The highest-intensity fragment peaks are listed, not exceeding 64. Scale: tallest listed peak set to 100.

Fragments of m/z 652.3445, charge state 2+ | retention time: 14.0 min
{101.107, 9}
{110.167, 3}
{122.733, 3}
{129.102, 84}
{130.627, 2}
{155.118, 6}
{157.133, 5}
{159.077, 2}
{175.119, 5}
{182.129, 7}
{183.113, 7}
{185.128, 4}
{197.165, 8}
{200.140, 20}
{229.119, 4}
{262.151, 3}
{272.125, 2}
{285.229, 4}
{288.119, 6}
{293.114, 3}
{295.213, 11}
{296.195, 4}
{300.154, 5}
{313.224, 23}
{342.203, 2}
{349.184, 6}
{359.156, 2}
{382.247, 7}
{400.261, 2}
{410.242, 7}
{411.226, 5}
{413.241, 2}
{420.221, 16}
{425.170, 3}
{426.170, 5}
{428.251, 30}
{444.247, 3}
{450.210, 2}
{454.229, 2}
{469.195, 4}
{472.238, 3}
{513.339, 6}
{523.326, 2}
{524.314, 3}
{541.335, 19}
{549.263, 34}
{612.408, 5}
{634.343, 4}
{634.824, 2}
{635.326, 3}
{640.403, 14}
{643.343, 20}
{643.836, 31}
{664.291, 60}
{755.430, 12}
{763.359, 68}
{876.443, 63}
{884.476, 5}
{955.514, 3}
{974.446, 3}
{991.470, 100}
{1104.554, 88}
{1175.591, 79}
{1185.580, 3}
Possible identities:
- KAIDLVDEASSR (fairly confident)
Chemical formula: C54H94N16O21; Error: -2.7 ppm; Cleavages seen: 11 of 11; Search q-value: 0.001; Precursor neutral mass: 1302.674 Da
Annotation:
- 101.107: a(1)
- 157.133: int(AI-CO)
- 159.077: int(AS)
- 175.119: y(1)
- 182.129: b(2)-H2O
- 183.113: b(2)-NH3
- 185.128: int(AI)
- 200.140: b(2)
- 229.119: int(ID)
- 262.151: y(2)
- 285.229: a(3)
- 288.119: int(EAS)
- 295.213: b(3)-H2O
- 296.195: b(3)-NH3
- 300.154: int(AID)
- 313.224: b(3)
- 342.203: int(IDL)
- 349.184: y(3)
- 410.242: b(4)-H2O
- 411.226: b(4)-NH3
- 413.241: int(AIDL)
- 420.221: y(4)
- 428.251: b(4)
- 513.339: a(5)
- 523.326: b(5)-H2O
- 524.314: b(5)-NH3
- 541.335: b(5)
- 549.263: y(5)
- 612.408: a(6)
- 640.403: b(6)
- 643.343: precursor-H2O++
- 643.836: precursor-NH3++
- 664.291: y(6)
- 755.430: b(7)
- 763.359: y(7)
- 876.443: y(8)
- 884.476: b(8)
- 955.514: b(9)
- 974.446: y(9)-NH3
- 991.470: y(9)
- 1104.554: y(10)
- 1175.591: y(11)

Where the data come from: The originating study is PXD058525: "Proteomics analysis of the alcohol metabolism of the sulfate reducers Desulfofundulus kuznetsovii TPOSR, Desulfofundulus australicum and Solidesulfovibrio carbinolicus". Enzyme: trypsin. Acquisition: HCD on Orbitrap Exploris 480.